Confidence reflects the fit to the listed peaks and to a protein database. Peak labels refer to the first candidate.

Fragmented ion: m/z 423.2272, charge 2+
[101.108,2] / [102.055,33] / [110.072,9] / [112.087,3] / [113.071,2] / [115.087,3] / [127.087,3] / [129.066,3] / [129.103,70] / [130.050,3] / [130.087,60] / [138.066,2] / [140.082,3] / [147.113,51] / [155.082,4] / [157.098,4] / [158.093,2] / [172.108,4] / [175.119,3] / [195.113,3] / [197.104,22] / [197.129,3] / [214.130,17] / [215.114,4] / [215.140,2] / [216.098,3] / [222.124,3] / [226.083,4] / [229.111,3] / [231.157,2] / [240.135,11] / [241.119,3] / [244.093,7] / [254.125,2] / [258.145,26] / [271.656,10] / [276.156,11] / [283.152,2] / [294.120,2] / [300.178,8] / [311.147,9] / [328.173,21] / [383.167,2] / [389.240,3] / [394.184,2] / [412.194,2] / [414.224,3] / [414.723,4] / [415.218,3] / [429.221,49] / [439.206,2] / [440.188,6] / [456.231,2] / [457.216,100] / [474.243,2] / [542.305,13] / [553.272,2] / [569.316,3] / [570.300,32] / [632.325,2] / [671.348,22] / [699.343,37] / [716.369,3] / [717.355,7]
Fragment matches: 101.11 Imm-K, 102.06 Imm-E, 112.09 Imm-R-NH3, 129.10 y1-H2O, 130.09 y1-NH3, 147.11 y1, 197.10 b2-NH3, 214.13 b2, 216.10 internal NE-CO, 226.08 internal NE-H2O, 229.11 b4(2+), 244.09 internal NE, 258.15 y2-H2O, 276.16 y2, 300.18 a3, 311.15 b3-NH3, 328.17 b3, 389.24 y3, 414.22 precursor-H2O(2+), 429.22 a4, 439.21 b4-H2O, 440.19 b4-NH3, 457.22 b4, 542.31 a5, 553.27 b5-NH3, 570.30 b5, 632.33 y5, 671.35 a6, 699.34 b6
Leading candidate: GRNEIEK - high
Modified residues: none
Molecular formula: C34H60N12O13
Calculated monoisotopic mass: 844.4403 Da
Share of listed intensity explained: 84%
Cleavages seen: 5 of 6
Observed mass: 844.440 Da

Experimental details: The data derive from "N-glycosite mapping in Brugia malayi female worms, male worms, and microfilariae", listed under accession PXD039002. Sampled organism(s): Brugia malayi. Sample conditions: material: whole worms; time: adult male; treatment: PNGase F deglycosylation in 18O water; extract: total tryptic peptides (no enrichment). Enzyme: trypsin. Recorded on Q Exactive.